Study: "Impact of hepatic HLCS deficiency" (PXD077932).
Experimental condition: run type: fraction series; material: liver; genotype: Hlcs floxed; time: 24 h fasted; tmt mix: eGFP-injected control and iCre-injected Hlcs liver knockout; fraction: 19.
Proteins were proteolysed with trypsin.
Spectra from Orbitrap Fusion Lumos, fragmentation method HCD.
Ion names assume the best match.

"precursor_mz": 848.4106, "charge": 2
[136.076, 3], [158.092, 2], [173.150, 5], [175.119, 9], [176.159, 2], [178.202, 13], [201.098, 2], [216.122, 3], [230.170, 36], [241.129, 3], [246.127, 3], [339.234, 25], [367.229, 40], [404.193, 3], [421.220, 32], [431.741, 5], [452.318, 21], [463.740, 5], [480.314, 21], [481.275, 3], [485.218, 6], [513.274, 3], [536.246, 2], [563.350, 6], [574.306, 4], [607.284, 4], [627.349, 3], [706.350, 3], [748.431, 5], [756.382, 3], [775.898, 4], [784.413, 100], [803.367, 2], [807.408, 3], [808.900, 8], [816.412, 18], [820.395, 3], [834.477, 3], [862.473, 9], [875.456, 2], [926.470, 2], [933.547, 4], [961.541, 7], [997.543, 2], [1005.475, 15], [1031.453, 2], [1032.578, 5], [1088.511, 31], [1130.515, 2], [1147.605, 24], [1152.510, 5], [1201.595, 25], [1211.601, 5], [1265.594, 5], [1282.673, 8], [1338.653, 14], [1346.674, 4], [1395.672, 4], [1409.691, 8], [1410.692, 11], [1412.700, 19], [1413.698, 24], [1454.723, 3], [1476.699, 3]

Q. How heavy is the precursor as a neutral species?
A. Evaluating 2 × (m/z − 1.00728) gives 1694.807 Da.

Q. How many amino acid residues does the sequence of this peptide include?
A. It contains 12 residues.

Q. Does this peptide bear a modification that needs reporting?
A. Yes, list a TMT 6/10/11-plex tag on the N-terminus, oxidation on M3 and oxidation on M11.

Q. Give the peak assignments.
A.
y1	175.119
y3	485.218
b1	367.229
b2	480.314
b3	627.349
b6	926.470
b6 2+	463.740
b7 2+	513.274
b9	1211.601
y1-NH3	158.092
y3-CH4SO	421.220
y4-CH4SO	536.246
y5-CH4SO	607.284
y6-CH4SO	706.350
y7-CH4SO	820.395
y9-CH4SO	1005.475
y10-CH4SO	1152.510
y11-CH4SO	1265.594
b3-CH4SO	563.350
b5-CH4SO	748.431
b6-CH4SO	862.473
b7-CH4SO	961.541
b8-CH4SO	1032.578
b9-CH4SO	1147.605
a1	339.234
a2	452.318
precursor-CH4SO 2+	816.412
imm(Y)	136.076
intact tag	230.170

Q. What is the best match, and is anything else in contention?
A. (+229.16)-HIM(+15.99)GQNVADYM(+15.99)R [0.99]

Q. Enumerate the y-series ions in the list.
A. y1 and y3.